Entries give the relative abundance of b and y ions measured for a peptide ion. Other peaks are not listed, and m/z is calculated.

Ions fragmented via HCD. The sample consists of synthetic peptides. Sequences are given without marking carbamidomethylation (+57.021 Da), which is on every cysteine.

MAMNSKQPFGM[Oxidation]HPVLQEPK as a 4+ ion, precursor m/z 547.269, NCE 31
[
(147.11) 15 [y(1)+]
(187.11) 3 [y(3)++]
(203.08) 53 [b(2)+]
(244.17) 73 [y(2)+]
(334.13) 8 [b(3)+]
(373.21) 3 [y(3)+]
(405.74) 36 [y(7)++]
(465.91) 27 [y(12)+++]
(474.27) 9 [y(8)++]
(501.27) 6 [y(4)+]
(535.20) 8 [b(5)+]
(547.79) 62 [y(9)++]
(551.29) 6 [y(14)+++]
(576.30) 13 [y(10)++]
(580.30) 9 [y(15)+++]
(614.35) 17 [y(5)+]
(618.32) 30 [y(16)+++]
(649.83) 16 [y(11)++]
(662.00) 74 [y(17)+++]
(680.65) 6 [b(18)+++]
(685.68) 71 [y(18)+++]
(698.36) 100 [y(12)++]
(713.42) 7 [y(6)+]
(762.39) 9 [y(13)++]
(791.35) 10 [b(7)+]
(810.47) 43 [y(7)+]
(826.43) 8 [y(14)++]
(869.95) 6 [y(15)++]
(907.43) 6 [b(16)++]
]

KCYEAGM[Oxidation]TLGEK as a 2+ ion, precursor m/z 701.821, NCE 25
[
(147.11) 22 [y(1)+]
(276.16) 7 [y(2)+]
(289.13) 45 [b(2)+]
(333.18) 37 [y(3)+]
(446.26) 10 [y(4)+]
(452.20) 11 [b(3)+]
(479.19) 2 [b(8)++]
(547.31) 10 [y(5)+]
(581.24) 19 [b(4)+]
(628.77) 10 [b(11)++]
(637.77) 59 [y(11)++]
(652.28) 15 [b(5)+]
(709.30) 3 [b(6)+]
(751.37) 37 [y(7)+]
(822.40) 43 [y(8)+]
(856.33) 5 [b(7)+]
(951.45) 42 [y(9)+]
(957.38) 8 [b(8)+]
(1070.46) 17 [b(9)+]
(1114.51) 91 [y(10)+]
(1127.49) 7 [b(10)+]
(1256.53) 23 [b(11)+]
(1274.54) 100 [y(11)+]
]

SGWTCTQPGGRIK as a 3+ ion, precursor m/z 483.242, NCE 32
[
(145.06) 7 [b(2)+]
(147.11) 3 [y(1)+]
(260.20) 1 [y(2)+]
(314.20) 17 [y(6)++]
(331.14) 6 [b(3)+]
(378.23) 1 [y(7)++]
(416.30) 1 [y(3)+]
(428.75) 1 [y(8)++]
(432.19) 4 [b(4)+]
(473.32) 3 [y(4)+]
(508.77) 9 [y(9)++]
(530.34) 13 [y(5)+]
(559.29) 22 [y(10)++]
(592.22) 2 [b(5)+]
(627.39) 100 [y(6)+]
(652.33) 4 [y(11)++]
(680.84) 3 [y(12)++]
(693.27) 1 [b(6)+]
(755.45) 7 [y(7)+]
(856.50) 10 [y(8)+]
(1016.53) 3 [y(9)+]
(1117.58) 2 [y(10)+]
]

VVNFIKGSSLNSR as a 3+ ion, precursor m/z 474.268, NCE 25
[
(175.12) 1 [y(1)+]
(199.14) 13 [b(2)+]
(245.14) 1 [y(4)++]
(262.15) 1 [y(2)+]
(288.66) 1 [y(5)++]
(313.19) 2 [b(3)+]
(376.19) 3 [y(3)+]
(424.73) 5 [y(8)++]
(460.26) 1 [b(4)+]
(481.27) 7 [y(9)++]
(489.28) 1 [y(4)+]
(554.81) 11 [y(10)++]
(573.34) 1 [b(5)+]
(576.31) 2 [y(5)+]
(611.83) 100 [y(11)++]
(661.36) 26 [y(12)++]
(663.34) 2 [y(6)+]
(720.36) 15 [y(7)+]
(848.46) 8 [y(8)+]
(932.52) 1 [b(9)+]
(961.54) 2 [y(9)+]
(1108.61) 1 [y(10)+]
]

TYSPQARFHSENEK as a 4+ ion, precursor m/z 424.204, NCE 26
[
(147.11) 7 [y(1)+]
(265.12) 8 [b(2)+]
(276.16) 1 [y(2)+]
(390.20) 5 [y(3)+]
(415.87) 4 [y(10)+++]
(448.22) 100 [y(11)+++]
(477.23) 92 [y(12)+++]
(519.24) 1 [y(4)+]
(523.75) 2 [y(8)++]
(531.59) 2 [y(13)+++]
(559.27) 21 [y(9)++]
(606.27) 15 [y(5)+]
(623.30) 32 [y(10)++]
(671.83) 45 [y(11)++]
(715.34) 10 [y(12)++]
]

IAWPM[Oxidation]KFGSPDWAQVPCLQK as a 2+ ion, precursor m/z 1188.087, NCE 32
[
(147.11) 2 [y(1)+]
(185.13) 2 [b(2)+]
(275.17) 3 [y(2)+]
(388.26) 6 [y(3)+]
(468.26) 2 [b(4)+]
(548.29) 4 [y(4)+]
(645.34) 100 [y(5)+]
(744.41) 14 [y(6)+]
(872.47) 6 [y(7)+]
(880.94) 4 [y(15)++]
(890.46) 4 [b(7)+]
(943.50) 8 [y(8)+]
(1002.99) 20 [y(17)++]
(1034.51) 4 [b(9)+]
(1096.03) 6 [y(18)++]
(1115.03) 3 [b(19)++]
(1129.58) 9 [y(9)+]
(1131.55) 3 [y(19)++]
(1131.57) 3 [b(10)+]
(1341.66) 18 [y(11)+]
(1428.69) 4 [y(12)+]
(1485.72) 14 [y(13)+]
(1632.78) 8 [y(14)+]
(1730.84) 4 [b(15)+]
(1760.88) 3 [y(15)+]
]

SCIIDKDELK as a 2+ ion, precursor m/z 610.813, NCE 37
[
(147.11) 21 [y(1)+]
(248.07) 100 [b(2)+]
(260.20) 16 [y(2)+]
(361.15) 24 [b(3)+]
(389.24) 8 [y(3)+]
(430.74) 2 [y(7)++]
(474.24) 2 [b(4)+]
(487.28) 3 [y(8)++]
(504.27) 15 [y(4)+]
(567.30) 6 [y(9)++]
(589.27) 1 [b(5)+]
(632.36) 22 [y(5)+]
(717.36) 1 [b(6)+]
(747.39) 29 [y(6)+]
(832.39) 6 [b(7)+]
(860.47) 41 [y(7)+]
(961.43) 6 [b(8)+]
(973.56) 20 [y(8)+]
(1074.51) 1 [b(9)+]
(1133.59) 1 [y(9)+]
]

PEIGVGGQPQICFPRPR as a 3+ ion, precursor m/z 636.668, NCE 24
[
(227.10) 54 [b(2)+]
(272.17) 2 [y(2)+]
(340.19) 17 [b(3)+]
(397.21) 7 [b(4)+]
(496.28) 13 [b(5)+]
(537.29) 1 [y(8)++]
(553.30) 2 [b(6)+]
(585.81) 17 [y(9)++]
(649.84) 3 [y(10)++]
(678.35) 15 [y(11)++]
(706.86) 85 [y(12)++]
(738.38) 5 [b(8)+]
(756.40) 17 [y(13)++]
(784.91) 85 [y(14)++]
(841.45) 100 [y(15)++]
(905.97) 19 [y(16)++]
]

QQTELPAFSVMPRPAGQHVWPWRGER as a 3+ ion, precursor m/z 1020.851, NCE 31
[
(175.12) 47 [y(1)+]
(257.12) 50 [b(2)+]
(358.17) 11 [b(3)+]
(487.21) 22 [b(4)+]
(600.30) 23 [b(5)+]
(788.40) 22 [y(13)++]
(800.42) 21 [y(6)+]
(914.98) 18 [y(15)++]
(1222.62) 80 [y(9)+]
(1231.13) 100 [y(21)++]
(1232.60) 95 [b(11)+]
(1287.67) 17 [y(22)++]
(1402.71) 17 [y(24)++]
]

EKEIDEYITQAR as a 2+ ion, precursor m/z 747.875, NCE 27
[
(175.12) 7 [y(1)+]
(246.16) 9 [y(2)+]
(258.14) 17 [b(2)+]
(374.21) 11 [y(3)+]
(387.19) 45 [b(3)+]
(475.26) 40 [y(4)+]
(500.27) 14 [b(4)+]
(588.35) 31 [y(5)+]
(615.30) 18 [b(5)+]
(683.35) 28 [y(11)++]
(744.34) 5 [b(6)+]
(751.41) 44 [y(6)+]
(880.45) 53 [y(7)+]
(907.40) 5 [b(7)+]
(995.48) 100 [y(8)+]
(1020.49) 6 [b(8)+]
(1108.56) 61 [y(9)+]
(1121.54) 2 [b(9)+]
(1237.61) 75 [y(10)+]
(1249.59) 1 [b(10)+]
(1320.63) 2 [b(11)+]
]

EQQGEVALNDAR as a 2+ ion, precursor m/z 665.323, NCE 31
[
(175.12) 8 [y(1)+]
(246.16) 42 [y(2)+]
(258.11) 24 [b(2)+]
(361.18) 9 [y(3)+]
(475.23) 35 [y(4)+]
(588.31) 52 [y(5)+]
(659.35) 100 [y(6)+]
(671.30) 10 [b(6)+]
(758.42) 85 [y(7)+]
(887.46) 23 [y(8)+]
(944.48) 86 [y(9)+]
(1072.54) 64 [y(10)+]
]

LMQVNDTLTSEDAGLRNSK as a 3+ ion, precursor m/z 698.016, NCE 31
[
(147.11) 14 [y(1)+]
(234.14) 6 [y(2)+]
(245.13) 37 [b(2)+]
(348.19) 8 [y(3)+]
(373.19) 43 [b(3)+]
(430.73) 3 [y(8)++]
(472.26) 6 [b(4)+]
(504.29) 10 [y(4)+]
(538.77) 13 [y(10)++]
(589.29) 38 [y(11)++]
(645.84) 29 [y(12)++]
(674.39) 26 [y(6)+]
(696.36) 43 [y(13)++]
(745.43) 42 [y(7)+]
(753.87) 29 [y(14)++]
(802.38) 21 [b(7)+]
(810.89) 91 [y(15)++]
(860.43) 100 [y(16)++]
(915.46) 32 [b(8)+]
(924.46) 50 [y(17)++]
(973.47) 4 [b(18)++]
(989.50) 20 [y(9)+]
(989.98) 18 [y(18)++]
(1076.53) 41 [y(10)+]
(1177.58) 51 [y(11)+]
(1290.66) 16 [y(12)+]
(1391.71) 9 [y(13)+]
(1506.74) 4 [y(14)+]
(1620.78) 5 [y(15)+]
]